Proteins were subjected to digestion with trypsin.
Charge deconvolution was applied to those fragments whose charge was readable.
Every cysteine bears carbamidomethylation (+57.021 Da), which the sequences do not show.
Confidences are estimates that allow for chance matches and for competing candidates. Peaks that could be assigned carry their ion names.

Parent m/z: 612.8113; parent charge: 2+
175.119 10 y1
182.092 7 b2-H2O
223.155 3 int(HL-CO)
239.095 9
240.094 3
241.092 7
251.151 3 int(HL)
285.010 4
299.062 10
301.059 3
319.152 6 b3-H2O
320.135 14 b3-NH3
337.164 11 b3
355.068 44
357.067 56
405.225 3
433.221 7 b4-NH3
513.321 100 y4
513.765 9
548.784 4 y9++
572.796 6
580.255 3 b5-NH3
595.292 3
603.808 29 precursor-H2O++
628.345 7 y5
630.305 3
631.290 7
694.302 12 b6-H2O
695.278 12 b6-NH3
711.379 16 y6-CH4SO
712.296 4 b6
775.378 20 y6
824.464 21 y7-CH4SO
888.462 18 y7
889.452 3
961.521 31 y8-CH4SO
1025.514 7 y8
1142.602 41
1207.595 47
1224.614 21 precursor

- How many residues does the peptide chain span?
  Residue count: 10.

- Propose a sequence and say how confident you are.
  QAHLM[Oxidation]DPQLR [0.99]

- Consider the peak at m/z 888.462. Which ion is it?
  The signal at m/z 888.462 is annotated y7: the last 7 residues (LMDPQLR), charge 1+.

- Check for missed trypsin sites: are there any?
  Missed sites: 0.